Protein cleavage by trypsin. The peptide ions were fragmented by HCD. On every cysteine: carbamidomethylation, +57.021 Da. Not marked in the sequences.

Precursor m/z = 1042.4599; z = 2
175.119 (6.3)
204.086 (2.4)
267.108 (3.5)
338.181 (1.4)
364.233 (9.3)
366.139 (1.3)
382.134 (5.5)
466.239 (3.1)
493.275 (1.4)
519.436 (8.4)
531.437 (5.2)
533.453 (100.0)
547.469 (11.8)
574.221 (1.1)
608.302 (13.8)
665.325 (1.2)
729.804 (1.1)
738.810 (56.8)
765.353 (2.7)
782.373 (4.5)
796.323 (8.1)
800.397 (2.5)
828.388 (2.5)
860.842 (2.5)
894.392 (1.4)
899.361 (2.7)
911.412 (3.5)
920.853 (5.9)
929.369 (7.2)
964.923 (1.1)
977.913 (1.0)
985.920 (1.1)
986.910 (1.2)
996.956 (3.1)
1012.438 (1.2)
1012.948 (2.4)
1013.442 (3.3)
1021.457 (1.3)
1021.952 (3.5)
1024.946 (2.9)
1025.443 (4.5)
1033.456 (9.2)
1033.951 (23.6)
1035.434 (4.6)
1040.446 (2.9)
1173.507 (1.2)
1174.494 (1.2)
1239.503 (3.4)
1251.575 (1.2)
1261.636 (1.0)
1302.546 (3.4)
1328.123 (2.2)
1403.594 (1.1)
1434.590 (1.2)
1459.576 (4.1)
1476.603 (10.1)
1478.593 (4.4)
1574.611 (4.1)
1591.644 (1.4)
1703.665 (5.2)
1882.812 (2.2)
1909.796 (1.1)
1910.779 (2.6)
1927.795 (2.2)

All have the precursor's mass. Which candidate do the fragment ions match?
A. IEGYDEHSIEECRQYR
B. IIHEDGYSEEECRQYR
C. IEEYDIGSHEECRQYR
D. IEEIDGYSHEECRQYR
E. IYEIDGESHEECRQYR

B: IIHEDGYSEEECRQYR. b and y ion matches: 10 for A, 21 for B, 10 for C, 10 for D and 10 for E.

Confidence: 99%
Peak labels: y1+ 175.119; internal-HE 267.108; y2+ 338.181; b3+ 364.233; internal-HED 382.134; y3+ 466.239; b4+ 493.275; b5+ 608.302; b6+ 665.325; y11-H2O++ 729.804; y11++ 738.810; y5-NH3+ 765.353; y5+ 782.373; y12++ 796.323; a7+ 800.397; b7+ 828.388; y13++ 860.842; y6-NH3+ 894.392; y6+ 911.412; y14-NH3++ 920.853; y14++ 929.369; y15++ 985.920; p-H2O++ 1033.456; p-NH3++ 1033.951; y7+ 1040.446; b10+ 1173.507; y9-NH3+ 1239.503; b11+ 1302.546; y11-NH3+ 1459.576; y11+ 1476.603; y12-NH3+ 1574.611; y12+ 1591.644; y13-NH3+ 1703.665; b15+ 1909.796